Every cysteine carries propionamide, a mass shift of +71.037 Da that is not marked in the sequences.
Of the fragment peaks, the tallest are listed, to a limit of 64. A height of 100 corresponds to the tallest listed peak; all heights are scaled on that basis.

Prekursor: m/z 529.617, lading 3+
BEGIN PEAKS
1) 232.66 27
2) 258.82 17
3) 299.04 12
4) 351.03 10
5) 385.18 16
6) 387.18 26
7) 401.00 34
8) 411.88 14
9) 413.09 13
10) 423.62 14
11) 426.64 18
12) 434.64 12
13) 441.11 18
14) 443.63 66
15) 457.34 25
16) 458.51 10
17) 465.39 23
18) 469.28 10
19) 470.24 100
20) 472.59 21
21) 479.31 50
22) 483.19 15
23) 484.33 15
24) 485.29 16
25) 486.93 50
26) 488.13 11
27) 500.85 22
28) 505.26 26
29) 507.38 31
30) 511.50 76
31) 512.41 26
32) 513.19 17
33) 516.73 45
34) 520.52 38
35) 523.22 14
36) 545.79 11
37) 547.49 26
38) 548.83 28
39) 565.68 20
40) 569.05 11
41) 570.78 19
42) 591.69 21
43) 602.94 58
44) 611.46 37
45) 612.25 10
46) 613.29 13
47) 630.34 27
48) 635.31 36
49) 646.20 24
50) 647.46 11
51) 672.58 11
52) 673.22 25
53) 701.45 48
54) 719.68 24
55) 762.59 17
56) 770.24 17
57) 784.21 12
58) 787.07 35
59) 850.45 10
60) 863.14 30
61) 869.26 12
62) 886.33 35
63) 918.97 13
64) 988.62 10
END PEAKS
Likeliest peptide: ESTLENLVAGDAVLR [very strong, 99%]
Elemental formula: C67H115N19O25
Backbone bonds with an ion: 6 of 14
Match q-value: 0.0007
Protein match: ATP-binding protein (CPZ25_019410, A0A4P9CCS6)
Observed mass: 1585.829 Da
Order not fixed by the main ion series: E1-T3, L4-N6, G10-A12, V13-R15
Explained peaks: y3 (387.18); y6 (630.34); y7 (701.45); y7++ (351.03); y8++ (401.00); y9++ (457.34); y12++ (635.31); b8 (886.33); b8++ (443.63); b9++ (479.31); y6-NH3 (613.29); b9-H2O++ (470.24)

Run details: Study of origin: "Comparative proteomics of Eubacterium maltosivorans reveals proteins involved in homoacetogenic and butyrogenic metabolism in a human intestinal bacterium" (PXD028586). Sample source (organism): Eubacterium maltosivorans. Recorded for this sample: material: cells; time: late exponential phase. Digestion of the proteins employed trypsin. Fragmentation was carried out by CID, with LTQ Orbitrap as the instrument. Low-resolution MS/MS; allow 0.5 m/z on fragment masses.